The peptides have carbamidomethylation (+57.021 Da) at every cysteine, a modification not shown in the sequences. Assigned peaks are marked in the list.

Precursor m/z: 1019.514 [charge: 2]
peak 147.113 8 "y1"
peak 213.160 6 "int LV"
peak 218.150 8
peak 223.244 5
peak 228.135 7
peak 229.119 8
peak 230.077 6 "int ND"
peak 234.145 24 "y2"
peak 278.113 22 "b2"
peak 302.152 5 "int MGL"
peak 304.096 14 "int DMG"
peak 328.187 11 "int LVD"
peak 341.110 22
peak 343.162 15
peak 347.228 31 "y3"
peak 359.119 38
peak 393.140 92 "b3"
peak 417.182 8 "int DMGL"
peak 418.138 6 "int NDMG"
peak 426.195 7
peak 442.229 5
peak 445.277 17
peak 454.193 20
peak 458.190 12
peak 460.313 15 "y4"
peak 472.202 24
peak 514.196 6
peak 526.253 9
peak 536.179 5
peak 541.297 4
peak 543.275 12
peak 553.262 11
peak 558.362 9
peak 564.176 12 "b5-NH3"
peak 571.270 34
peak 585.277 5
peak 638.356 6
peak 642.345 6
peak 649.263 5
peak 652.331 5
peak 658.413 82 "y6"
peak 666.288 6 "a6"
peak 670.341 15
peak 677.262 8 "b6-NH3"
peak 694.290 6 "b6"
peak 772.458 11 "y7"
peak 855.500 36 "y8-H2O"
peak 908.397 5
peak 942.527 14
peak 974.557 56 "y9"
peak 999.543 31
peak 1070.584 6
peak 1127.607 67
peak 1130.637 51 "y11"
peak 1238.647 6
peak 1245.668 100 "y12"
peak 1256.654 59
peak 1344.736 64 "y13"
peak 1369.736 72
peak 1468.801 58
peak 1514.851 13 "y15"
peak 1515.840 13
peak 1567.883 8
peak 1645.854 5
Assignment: YNDMGLVDGVTTNPTLLSK - almost certain, 99%
Molecular formula: C88H144N22O31S
Monoisotopic mass: 2037.0089 Da
Intensity explained: 51%
From protein: Probable transaldolase (tal, A0A060HKM8)

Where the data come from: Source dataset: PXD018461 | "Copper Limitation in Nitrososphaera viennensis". Source organism: Nitrososphaera viennensis EN76. Experimental condition: strain: EN76; material: cells; treatment: copper limitation (TETA chelator); time: 13 days; extract: TRIzol protein extract. Proteins were proteolysed with trypsin. Data were collected on Q Exactive Plus. These are deconvoluted peaks, so an ion of higher charge, the precursor included, can appear at its 1+ m/z.